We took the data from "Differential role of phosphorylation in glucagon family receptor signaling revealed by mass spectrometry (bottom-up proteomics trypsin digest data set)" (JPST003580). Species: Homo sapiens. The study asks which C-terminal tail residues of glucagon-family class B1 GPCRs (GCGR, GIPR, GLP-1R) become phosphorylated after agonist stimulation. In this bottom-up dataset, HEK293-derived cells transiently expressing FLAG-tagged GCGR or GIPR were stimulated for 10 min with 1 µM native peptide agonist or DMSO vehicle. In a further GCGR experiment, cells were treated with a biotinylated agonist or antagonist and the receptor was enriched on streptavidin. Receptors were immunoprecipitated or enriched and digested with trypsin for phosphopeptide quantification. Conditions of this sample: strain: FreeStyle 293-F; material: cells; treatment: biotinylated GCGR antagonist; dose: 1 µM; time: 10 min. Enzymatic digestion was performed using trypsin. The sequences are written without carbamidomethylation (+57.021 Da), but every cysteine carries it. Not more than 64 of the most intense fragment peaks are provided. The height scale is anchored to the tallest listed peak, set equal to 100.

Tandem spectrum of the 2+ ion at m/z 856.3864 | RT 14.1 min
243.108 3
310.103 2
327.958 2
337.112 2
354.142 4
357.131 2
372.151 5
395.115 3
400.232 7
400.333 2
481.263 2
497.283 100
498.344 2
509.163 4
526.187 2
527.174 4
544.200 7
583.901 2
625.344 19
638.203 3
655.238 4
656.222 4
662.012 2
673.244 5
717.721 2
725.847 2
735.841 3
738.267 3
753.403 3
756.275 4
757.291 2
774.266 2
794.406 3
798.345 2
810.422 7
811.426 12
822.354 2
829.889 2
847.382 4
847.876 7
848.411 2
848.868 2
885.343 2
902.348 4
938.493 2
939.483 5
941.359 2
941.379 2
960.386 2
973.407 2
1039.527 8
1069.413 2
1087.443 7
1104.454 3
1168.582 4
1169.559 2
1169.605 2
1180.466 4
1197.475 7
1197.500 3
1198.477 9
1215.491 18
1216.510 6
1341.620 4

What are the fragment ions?
ion	m/z
internal NQ	243.11
b3-H2O	354.14
b3	372.15
y3	400.23
y4	497.28
b5-H2O	526.19
b5-NH3	527.17
b5	544.20
y5	625.34
b6-H2O	655.24
b6-NH3	656.22
b6	673.24
y13-H2O++	725.85
y6	753.40
b7-H2O	756.28
y7	810.42
p-H2O++	847.38
p-NH3++	847.88
b8	902.35
y8	938.49
b9-H2O	941.36
y9	1039.53
b10-H2O	1069.41
b10	1087.44
y10	1168.58
b11-H2O	1197.48
b11-NH3	1198.48
b11	1215.49

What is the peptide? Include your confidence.
ENQGDETQGQQPPQR (confidence 0.99)

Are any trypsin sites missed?
None.

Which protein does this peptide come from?
Y-box-binding protein 1 (YBX1, P67809), residues 265 to 279.

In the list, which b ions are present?
b3, b5, b6, b8, b10 and b11.

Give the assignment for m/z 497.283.
m/z 497.283 is y4: the last 4 residues (PPQR), charge 1+.